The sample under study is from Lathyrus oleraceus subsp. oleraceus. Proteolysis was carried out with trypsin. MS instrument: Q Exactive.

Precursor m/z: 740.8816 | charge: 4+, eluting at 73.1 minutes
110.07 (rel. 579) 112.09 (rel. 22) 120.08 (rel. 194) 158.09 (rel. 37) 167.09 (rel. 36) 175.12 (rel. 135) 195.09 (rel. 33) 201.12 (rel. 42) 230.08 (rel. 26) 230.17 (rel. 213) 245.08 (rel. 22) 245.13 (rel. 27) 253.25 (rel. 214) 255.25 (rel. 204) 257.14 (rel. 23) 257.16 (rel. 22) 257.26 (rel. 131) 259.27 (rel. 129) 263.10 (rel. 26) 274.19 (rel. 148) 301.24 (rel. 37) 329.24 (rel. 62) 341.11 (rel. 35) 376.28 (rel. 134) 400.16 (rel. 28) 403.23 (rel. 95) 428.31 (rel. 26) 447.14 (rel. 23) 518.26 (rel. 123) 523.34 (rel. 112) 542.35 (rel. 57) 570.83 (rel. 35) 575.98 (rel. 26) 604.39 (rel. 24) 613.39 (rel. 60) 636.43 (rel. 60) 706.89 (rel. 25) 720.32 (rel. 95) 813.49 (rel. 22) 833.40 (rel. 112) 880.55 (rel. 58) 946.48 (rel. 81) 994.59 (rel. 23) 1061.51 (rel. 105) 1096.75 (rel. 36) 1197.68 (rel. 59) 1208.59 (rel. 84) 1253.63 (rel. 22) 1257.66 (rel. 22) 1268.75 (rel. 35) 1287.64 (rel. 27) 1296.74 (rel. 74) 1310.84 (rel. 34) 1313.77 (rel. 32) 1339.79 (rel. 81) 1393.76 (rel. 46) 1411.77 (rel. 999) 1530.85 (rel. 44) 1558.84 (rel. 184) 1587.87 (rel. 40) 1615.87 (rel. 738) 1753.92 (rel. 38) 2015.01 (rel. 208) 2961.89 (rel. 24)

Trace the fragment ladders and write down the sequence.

The neutral mass is 2959.497 Da for the 4+ precursor at m/z 740.8816.

We read the y series from the C-terminus, starting from water plus a proton (19.018):
y1 175.12: +156.10 = R
y2 274.19: +99.07 = V
y3 403.23: +129.04 = E
y4 518.26: +115.03 = D
y6 720.32: +202.06 = a gap, perhaps A + M, or C + V, or D + S
y7 833.40: +113.08 = L/I
y8 946.48: +113.08 = L/I
y9 1061.51: +115.03 = D
y10 1208.59: +147.08 = F
From the end of the y ladder to the whole peptide (MH+): 1751.91 = residues left unassigned

b ladder, read from the N-terminal end, beginning with a proton (1.007):
b1 329.24: +328.23 = V with the terminal +229.16
b2 428.31: +99.07 = V
b3 542.35: +114.04 = N
b4 613.39: +71.04 = A
b 1197.68: +584.29 = residues left unassigned
b 1296.74: +99.06 = V
b 1411.77: +115.03 = D
b 1558.84: +147.07 = F
b 1615.87: +57.03 = G
b 2015.01: +399.14 = residues left unassigned

b 1615.87 plus y 1208.59 differs from the neutral mass plus two protons by 137.05 = H

Result: [+229.1629]-VVNA{584.29}VDFGHFDLL{202.06}DEVR, incomplete where a mass is shown. I and L are not distinguished.

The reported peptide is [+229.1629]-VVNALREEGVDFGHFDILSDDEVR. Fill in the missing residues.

Gap 584.29 -> LREEG (584.292)
Gap 202.06 -> SD (202.059)
Calculated mass 2959.488 Da; observed 2959.497 Da.

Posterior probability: 0.99
Matched peaks:
110.07,imm H
112.09,imm R-NH3
120.08,imm F
158.09,y(1)-NH3
167.09,int. GH-CO
175.12,y(1)
195.09,int. GH
201.12,int. LS
230.17,tag ion
245.08,int. DE
257.16,y(2)-NH3
263.10,int. DF
274.19,y(2)
301.24,a(1)
329.24,b(1)
400.16,int. HFD
403.23,y(3)
428.31,b(2)
447.14,int. SDDE
518.26,y(4)
542.35,b(3)
570.83,b(8)²⁺
613.39,b(4)
720.32,y(6)
833.40,y(7)
946.48,y(8)
994.59,b(7)-NH3
1061.51,y(9)
1197.68,b(9)
1208.59,y(10)
1268.75,a(10)
1296.74,b(10)
1393.76,b(11)-H2O
1411.77,b(11)
1530.85,a(12)
1558.84,b(12)
1587.87,a(13)
1615.87,b(13)
2015.01,b(16)